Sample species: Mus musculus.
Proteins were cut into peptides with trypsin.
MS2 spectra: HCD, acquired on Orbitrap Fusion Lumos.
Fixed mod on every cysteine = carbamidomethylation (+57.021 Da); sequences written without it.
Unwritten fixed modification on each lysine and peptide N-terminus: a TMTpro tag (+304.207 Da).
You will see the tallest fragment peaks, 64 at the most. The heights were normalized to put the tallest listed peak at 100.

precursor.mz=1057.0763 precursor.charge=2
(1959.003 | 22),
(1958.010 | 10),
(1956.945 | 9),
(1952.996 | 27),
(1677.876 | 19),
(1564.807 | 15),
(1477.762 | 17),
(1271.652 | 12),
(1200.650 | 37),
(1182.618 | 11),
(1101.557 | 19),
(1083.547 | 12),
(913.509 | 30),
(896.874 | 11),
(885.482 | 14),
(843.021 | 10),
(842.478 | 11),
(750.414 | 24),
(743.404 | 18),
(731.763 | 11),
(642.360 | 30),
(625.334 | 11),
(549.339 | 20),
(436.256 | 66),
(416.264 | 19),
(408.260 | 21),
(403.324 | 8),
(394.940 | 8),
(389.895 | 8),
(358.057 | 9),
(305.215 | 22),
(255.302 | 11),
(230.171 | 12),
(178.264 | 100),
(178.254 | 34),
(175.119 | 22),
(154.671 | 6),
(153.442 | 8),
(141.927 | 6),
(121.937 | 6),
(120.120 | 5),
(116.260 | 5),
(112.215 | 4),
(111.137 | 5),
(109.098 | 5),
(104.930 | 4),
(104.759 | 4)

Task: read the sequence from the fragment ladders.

The 2+ precursor at m/z 1057.0763 corresponds to a neutral mass of 2112.138 Da.

Reading from the C-terminal end, the y series starts at water plus a proton (19.018):
y1 175.119: +156.101 = R
y3 416.264: +241.145 = a gap that fits L/I + Q (order open)
y5 642.360: +226.096 = a gap that fits E + P (order open)
y6 743.404: +101.044 = T
y7 842.478: +99.074 = V
y8 913.509: +71.031 = A
y? 1200.650: +287.141 = a gap that fits M + R, or T + W (order open)
y? 1477.762: +277.112 = a gap that fits N + Y (order open)
y? 1564.807: +87.045 = S
y? 1677.876: +113.069 = L/I
Taking the last y ion from MH+ leaves 435.27 = M with the terminal +304.21

b fragments, read from the N-terminus, starting with one proton (1.007):
b1 436.256: +435.249 = M with the terminal +304.21
b2 549.339: +113.083 = L/I
b4 750.414: +201.075 = a gap that fits N + S (order open)
b? 1101.557: +351.143 = an unassigned stretch
b? 1271.652: +170.095 = a gap that fits A + V, or G + L/I (order open)

Between the cleavages of b 750.414 and y 1477.762, by the precursor mass: 114.02 = N
Between the cleavages of b 750.414 and y 1200.650, by the precursor mass: 163.09 = Y
Between the cleavages of b 1101.557 and y 1200.650, by the precursor mass: 188.05 = a gap that fits G + M (order open)
Between the cleavages of b 1101.557 and y 913.509, by the precursor mass: 99.09 = V

The steps fix MLSNY[188.05 Da]VAVT[226.096 Da][241.145 Da]R, where a mass stands for residues that they leave open. Any L could be I.

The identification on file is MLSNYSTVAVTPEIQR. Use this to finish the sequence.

The gap of 188.05 is ST, calculated 188.080.
The gap of 226.096 is PE, calculated 226.095.
The gap of 241.145 is IQ, calculated 241.143.
Peptide mass: 2112.121 Da (calculated).

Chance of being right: 90%
Assignments: 436.256 [b1], 1200.650 [y11], 913.509 [y8], 642.360 [y5], 750.414 [b4], 305.215 [cleaved tag], 175.119 [y1], 408.260 [a1], 549.339 [b2], 1101.557 [b7], 416.264 [y3], 1677.876 [y15], 743.404 [y6], 1477.762 [y13], 1564.807 [y14], 1271.652 [b9], 1083.547 [b7-H2O], 625.334 [y5-NH3], 842.478 [y7], 1182.618 [b8-H2O]